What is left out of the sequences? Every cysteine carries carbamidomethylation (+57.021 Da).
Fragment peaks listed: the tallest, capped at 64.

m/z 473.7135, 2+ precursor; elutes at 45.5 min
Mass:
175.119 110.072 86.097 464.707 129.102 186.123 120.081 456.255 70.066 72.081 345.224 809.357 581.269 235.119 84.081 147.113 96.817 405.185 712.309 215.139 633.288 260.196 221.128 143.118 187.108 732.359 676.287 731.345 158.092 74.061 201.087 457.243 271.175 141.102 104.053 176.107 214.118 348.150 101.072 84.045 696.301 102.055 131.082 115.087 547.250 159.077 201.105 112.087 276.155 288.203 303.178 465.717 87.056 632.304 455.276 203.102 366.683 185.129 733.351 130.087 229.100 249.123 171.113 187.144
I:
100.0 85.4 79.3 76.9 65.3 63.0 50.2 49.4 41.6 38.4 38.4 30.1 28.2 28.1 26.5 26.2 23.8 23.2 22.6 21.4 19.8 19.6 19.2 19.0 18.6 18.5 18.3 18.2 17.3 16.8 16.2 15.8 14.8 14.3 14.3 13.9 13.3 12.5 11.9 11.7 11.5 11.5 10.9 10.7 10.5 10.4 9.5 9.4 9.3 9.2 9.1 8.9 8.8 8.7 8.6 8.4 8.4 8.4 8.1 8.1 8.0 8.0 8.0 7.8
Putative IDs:
* HPMAYGDR | 95%
Modified residues: none; Molecular formula: C40H59N13O12S; Calculated mass: 945.4127 Da; Share of listed intensity explained: 33%; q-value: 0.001; Neutral mass: 945.412 Da; Order taken from the database: A4-D7
Matched peaks:
175.12	y1+
110.07	Imm-H
464.71	precursor-H2O++
70.07	Imm-P
809.36	y7+
581.27	y5+
235.12	b2+
405.19	y7++
712.31	y6+
158.09	y1-NH3+
104.05	Imm-M
348.15	b3-H2O+
112.09	Imm-R-NH3

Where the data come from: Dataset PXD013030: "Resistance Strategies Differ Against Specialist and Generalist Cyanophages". Proteolysis was carried out with trypsin. The spectra come from Q Exactive, and fragmentation was by HCD.